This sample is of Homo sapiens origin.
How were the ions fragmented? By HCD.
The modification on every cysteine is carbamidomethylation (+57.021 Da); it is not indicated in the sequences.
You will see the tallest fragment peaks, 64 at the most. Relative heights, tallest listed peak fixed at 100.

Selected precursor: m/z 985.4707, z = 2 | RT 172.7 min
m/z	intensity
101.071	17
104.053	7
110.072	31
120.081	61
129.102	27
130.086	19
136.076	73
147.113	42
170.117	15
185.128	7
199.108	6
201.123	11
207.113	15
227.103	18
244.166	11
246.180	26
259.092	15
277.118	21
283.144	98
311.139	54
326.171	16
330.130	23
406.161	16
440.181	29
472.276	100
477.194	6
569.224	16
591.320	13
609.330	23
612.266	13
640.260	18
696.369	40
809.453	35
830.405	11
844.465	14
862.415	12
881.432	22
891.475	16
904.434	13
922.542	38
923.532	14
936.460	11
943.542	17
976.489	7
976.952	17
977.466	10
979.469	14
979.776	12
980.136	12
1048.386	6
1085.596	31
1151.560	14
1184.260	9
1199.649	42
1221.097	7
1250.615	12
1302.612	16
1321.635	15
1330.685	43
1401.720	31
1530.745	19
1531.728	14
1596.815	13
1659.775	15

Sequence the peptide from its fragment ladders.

Precursor m/z 985.4707 at 2+ works out to 1968.927 Da neutral mass.

From the C-terminus, the y series, with water plus one proton (19.018) as its origin:
y1 147.113: +128.095 = K
y2 246.180: +99.067 = V
y4 472.276: +226.096 = a gap that may be E + P (this step gives no order)
y5 609.330: +137.054 = H
y6 696.369: +87.039 = S
y7 809.453: +113.084 = L/I
y8 922.542: +113.089 = L/I
y9 1085.596: +163.054 = Y
y10 1199.649: +114.053 = N
y11 1330.685: +131.036 = M
y12 1401.720: +71.035 = A
y13 1530.745: +129.025 = E
Final y -> MH+: 439.19 = a stretch of undetermined residues

Start at 1.007 (a proton) and follow the b series from the N-terminus:
b2 311.139: +310.132 = a gap that may be F + Y (this step gives no order)
b3 440.181: +129.042 = E
b4 569.224: +129.043 = E
b5 640.260: +71.036 = A

Together the steps give <310.132>EEAMNYLLSH<226.096>VK, with each open stretch written as its mass. L is written for L/I.

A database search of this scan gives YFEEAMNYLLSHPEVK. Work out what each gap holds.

The gap of 310.132 is YF, calculated 310.132.
The gap of 226.096 is PE, calculated 226.095.
Calculated mass 1968.929 Da; observed 1968.927 Da.

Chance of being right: 0.99
Peak labels: y4 472.276 | a2 283.144 | imm. Y 136.076 | imm. F 120.081 | b2 311.139 | y11 1330.685 | y10 1199.649 | y1 147.113 | y6 696.369 | y8 922.542 | y7 809.453 | y12 1401.720 | y9 1085.596 | imm. H 110.072 | b3 440.181 | y1-H2O 129.102 | y2 246.180 | y5 609.330 | int. EEA 330.130 | int. FE 277.118 | y1-NH3 130.086 | y13 1530.745 | b5 640.260 | int. PE 227.103 | p-NH3++ 976.952 | int. FEE 406.161 | int. PEV 326.171 | b4 569.224 | int. EE 259.092 | y5-H2O 591.320 | a5 612.266 | int. LS 201.123 | y14++ 830.405 | imm. M 104.053 | int. PE-CO 199.108